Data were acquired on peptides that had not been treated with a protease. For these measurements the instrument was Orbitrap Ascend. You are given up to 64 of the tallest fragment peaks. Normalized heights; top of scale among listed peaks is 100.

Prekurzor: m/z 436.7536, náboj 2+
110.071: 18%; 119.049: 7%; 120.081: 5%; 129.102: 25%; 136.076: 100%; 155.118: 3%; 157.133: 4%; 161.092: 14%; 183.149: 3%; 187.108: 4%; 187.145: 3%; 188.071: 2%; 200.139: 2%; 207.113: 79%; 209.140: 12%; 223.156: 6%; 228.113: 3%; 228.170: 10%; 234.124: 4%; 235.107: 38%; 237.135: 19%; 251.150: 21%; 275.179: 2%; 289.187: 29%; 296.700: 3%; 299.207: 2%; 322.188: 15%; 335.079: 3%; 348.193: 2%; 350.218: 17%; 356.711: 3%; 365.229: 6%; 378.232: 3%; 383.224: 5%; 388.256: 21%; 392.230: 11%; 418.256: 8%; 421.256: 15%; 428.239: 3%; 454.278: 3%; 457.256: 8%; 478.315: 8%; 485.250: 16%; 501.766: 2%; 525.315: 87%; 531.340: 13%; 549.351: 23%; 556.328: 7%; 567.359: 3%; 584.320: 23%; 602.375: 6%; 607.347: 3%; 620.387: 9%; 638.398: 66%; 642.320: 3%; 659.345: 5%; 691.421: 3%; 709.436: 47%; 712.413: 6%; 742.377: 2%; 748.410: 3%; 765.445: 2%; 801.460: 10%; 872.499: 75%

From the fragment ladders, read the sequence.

The neutral mass calculated from the precursor m/z 436.7536 and charge 2+ is 871.493 Da.

y ions, from the C-terminus, starting at water plus a proton (19.018):
y2 161.092: +142.074 = a mass that would fit A + A
y3 289.187: +128.095 = K
y4 388.256: +99.069 = V
y5 525.315: +137.059 = H
y6 638.398: +113.083 = L/I
y7 709.436: +71.038 = A
MH+ exceeds the last y ion by 163.06, corresponding to Y

Take a proton (1.007) as the start and read the b series from the N-terminus:
b2 235.107: +234.100 = a gap consistent with A + Y, or F + S, or H + P
b3 348.193: +113.086 = L/I
b4 485.250: +137.057 = H
b5 584.320: +99.070 = V
b6 712.413: +128.093 = K
MH+ less water exceeds the last b ion by 142.08, corresponding to a mass that would fit A + A

Sequence with mass gaps: YALHVK[gap 142.074]. L stands for leucine or isoleucine, which have the same mass.

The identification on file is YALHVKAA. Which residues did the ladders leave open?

142.074 Da is AA, whose residues add up to 142.074.
Calculated mass 871.492 Da; observed 871.493 Da.

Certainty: very high
Fragment matches: 110.07 imm. H; 136.08 imm. Y; 161.09 y2; 200.14 int(KA); 207.11 a2; 209.14 int(HV-CO); 223.16 int(LH-CO); 228.17 int(VK); 234.12 b4-H2O^2; 235.11 b2; 237.14 int(HV); 251.15 int(LH); 289.19 y3; 299.21 int(VKA); 322.19 int(ALH); 348.19 b3; 350.22 int(LHV); 356.71 b6^2; 365.23 int(HVK); 383.22 b7-H2O^2; 388.26 y4; 392.23 b7^2; 421.26 int(ALHV); 428.24 prec-NH3^2; 457.26 a4; 478.32 int(LHVK); 485.25 b4; 525.32 y5; 556.33 a5; 584.32 b5; 638.40 y6; 709.44 y7; 712.41 b6; 765.45 b7-H2O; 872.50 prec